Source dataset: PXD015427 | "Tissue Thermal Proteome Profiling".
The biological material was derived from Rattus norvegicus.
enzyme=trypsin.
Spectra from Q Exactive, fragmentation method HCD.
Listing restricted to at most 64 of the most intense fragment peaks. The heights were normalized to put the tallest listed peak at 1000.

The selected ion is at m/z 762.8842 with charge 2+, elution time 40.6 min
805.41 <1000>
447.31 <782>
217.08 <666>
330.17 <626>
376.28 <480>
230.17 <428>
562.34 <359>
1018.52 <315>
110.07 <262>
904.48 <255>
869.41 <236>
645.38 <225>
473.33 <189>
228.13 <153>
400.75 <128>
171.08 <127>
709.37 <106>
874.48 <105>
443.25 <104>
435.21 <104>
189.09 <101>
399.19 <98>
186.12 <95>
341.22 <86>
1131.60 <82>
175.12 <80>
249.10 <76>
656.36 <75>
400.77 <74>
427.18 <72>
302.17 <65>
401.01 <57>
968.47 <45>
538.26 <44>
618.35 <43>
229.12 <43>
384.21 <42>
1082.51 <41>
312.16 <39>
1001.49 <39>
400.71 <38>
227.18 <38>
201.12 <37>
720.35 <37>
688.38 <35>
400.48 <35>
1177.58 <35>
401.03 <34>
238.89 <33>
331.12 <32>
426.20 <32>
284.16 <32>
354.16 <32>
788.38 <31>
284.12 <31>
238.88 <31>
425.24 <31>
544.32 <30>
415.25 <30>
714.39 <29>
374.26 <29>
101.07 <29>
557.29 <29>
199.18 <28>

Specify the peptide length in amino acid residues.
A total of 11 residues.

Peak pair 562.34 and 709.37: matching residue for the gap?
Spacing 147.03 -> methionine (M) with oxidation, residue mass 147.04.

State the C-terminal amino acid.
Lysine, K.

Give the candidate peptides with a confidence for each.
TDLLNVC[Carbamidomethyl]M[Oxidation]DAK[TMT6plex]
Chance of being right: 99%

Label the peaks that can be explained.
189.09 -> a2+ | 199.18 -> int LL-CO | 201.12 -> int DL-CO | 217.08 -> b2+ | 227.18 -> int LL | 228.13 -> int LN | 229.12 -> int DL | 230.17 -> cleaved tag | 302.17 -> a3+ | 312.16 -> b3-H2O+ | 330.17 -> b3+ | 341.22 -> int LLN | 376.28 -> y1+ | 415.25 -> a4+ | 425.24 -> b4-H2O+ | 426.20 -> y5-H2O++ | 435.21 -> y5++ | 443.25 -> b4+ | 447.31 -> y2+ | 544.32 -> y3-H2O+ | 557.29 -> b5+ | 562.34 -> y3+ | 645.38 -> y4-CH4SO+ | 656.36 -> b6+ | 709.37 -> y4+ | 805.41 -> y5-CH4SO+ | 869.41 -> y5+ | 904.48 -> y6-CH4SO+ | 968.47 -> y6+ | 1018.52 -> y7-CH4SO+ | 1082.51 -> y7+ | 1131.60 -> y8-CH4SO+

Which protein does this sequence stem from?
Folate receptor 2 (Fetal) (Predicted), isoform CRA_a (Folr2, A6I6W6), residues 24 to 34.

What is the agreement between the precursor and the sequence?
theoretical_mz=762.8836; error=+0.8 ppm.